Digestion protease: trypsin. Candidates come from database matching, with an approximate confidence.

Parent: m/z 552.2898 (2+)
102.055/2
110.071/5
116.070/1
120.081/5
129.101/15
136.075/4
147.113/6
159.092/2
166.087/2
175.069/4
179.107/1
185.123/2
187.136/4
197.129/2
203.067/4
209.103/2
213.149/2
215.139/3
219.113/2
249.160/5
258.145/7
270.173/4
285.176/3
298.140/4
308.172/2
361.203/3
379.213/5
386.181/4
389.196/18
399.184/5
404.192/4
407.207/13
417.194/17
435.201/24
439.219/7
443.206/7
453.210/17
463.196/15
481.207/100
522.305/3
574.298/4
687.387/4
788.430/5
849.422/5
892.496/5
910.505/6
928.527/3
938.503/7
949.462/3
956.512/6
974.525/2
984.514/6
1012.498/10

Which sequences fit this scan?
DSLTIVAHTF
Estimated confidence: almost certain, 99%

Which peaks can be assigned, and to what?
110.071 → imm. H
120.081 → imm. F
166.087 → y1
175.069 → a2
203.067 → b2
298.140 → b3-H2O
386.181 → y3-H2O
399.184 → b4-H2O
404.192 → y3
417.194 → b4
574.298 → y5
687.387 → y6
788.430 → y7
910.505 → a9
938.503 → b9

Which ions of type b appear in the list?
b2, b4 and b9.